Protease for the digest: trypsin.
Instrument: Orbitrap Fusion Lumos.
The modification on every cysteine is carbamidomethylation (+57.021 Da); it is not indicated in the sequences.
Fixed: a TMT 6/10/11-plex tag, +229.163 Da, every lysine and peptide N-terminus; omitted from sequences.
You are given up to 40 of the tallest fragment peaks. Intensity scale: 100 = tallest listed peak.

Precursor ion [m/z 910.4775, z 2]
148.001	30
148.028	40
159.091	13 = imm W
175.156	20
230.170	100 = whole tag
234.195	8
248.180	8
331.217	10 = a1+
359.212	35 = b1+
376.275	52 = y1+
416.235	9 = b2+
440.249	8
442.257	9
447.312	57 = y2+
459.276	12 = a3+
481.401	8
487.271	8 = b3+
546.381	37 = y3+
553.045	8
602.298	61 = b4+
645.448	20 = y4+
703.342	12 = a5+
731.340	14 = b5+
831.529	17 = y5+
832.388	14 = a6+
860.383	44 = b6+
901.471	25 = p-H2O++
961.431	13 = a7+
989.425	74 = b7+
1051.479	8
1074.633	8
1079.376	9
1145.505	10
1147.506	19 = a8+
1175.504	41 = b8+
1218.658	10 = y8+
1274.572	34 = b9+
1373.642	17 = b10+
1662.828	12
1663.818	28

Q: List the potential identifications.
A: EGADEEEWVVAK
Match probability: 99%
Also possible: none

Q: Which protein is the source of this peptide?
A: EH domain-containing protein 4 (Ehd4, Q9EQP2), residues 435 to 446.

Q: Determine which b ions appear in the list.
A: b1, b2, b3, b4, b5, b6, b7, b8, b9 and b10.

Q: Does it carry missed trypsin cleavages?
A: Zero missed sites.